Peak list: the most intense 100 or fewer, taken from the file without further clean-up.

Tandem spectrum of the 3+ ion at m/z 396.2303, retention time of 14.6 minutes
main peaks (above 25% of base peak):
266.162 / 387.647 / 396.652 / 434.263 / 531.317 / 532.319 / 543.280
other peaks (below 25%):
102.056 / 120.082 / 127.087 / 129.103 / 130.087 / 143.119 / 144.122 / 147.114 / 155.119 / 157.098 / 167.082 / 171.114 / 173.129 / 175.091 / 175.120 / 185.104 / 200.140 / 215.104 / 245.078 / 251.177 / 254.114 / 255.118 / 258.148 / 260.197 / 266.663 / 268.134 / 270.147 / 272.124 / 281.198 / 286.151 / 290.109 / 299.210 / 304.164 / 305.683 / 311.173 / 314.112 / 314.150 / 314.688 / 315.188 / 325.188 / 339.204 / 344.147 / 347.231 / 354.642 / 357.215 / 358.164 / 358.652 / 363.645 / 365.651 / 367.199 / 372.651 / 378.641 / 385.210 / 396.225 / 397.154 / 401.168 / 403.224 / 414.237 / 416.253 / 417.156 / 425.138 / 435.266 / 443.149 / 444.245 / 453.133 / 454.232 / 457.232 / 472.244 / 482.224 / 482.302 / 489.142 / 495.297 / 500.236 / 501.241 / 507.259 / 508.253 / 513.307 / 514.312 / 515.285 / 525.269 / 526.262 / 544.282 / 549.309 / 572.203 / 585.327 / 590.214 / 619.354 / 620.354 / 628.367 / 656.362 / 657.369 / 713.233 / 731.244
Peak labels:
531.317  y5
543.280  b5
266.162  y5^2
434.263  y4
532.319  y5 13C
129.103  y1-H2O
147.114  y1
254.114  internal PSS-H2O
272.124  internal PSS
544.282  b5 13C
266.663  y5^2 13C
344.147  internal VDE
347.231  y3
513.307  y5-H2O
414.237  b4
525.269  b5-H2O
472.244  internal KVDE
200.140  b2
260.197  y2
656.362  b6
515.285  a5
385.210  internal LPSS
130.087  y1-NH3
435.266  y4 13C
215.104  internal VD
102.056  imm(E)
416.253  y4-H2O
245.078  internal DE
628.367  a6
299.210  b3
514.312  y5-H2O 13C
457.232  internal VDEL
358.164  internal DEL
657.369  b6 13C
281.198  b3-H2O
255.118  internal PSS-H2O 13C
What it could be:
#1 AKVDELPSSIK (99%)
PTMs: none
Calculated monoisotopic mass: 1185.6605 Da
Error: +7.2 ppm
Share of listed intensity explained: 53%
Bonds covered: 9 of 10
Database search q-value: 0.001
Source protein: Large ribosomal subunit protein bL12 (rplL, A0A4P6HZR0)
Protein positions: 94-104
Neutral mass: 1185.669 Da

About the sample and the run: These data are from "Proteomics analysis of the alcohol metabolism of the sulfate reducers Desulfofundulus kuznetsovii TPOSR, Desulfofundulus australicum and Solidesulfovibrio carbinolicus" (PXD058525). Conditions of this sample: material: cells; genotype: wild type; treatment: electron donor: ethanol; dose: 20 mM; medium: sulfate basal medium with cobalt and vitamin B12; time: mid-exponential phase. Protease: trypsin. The mass spectrometer used was Orbitrap Exploris 480, with HCD as the fragmentation method.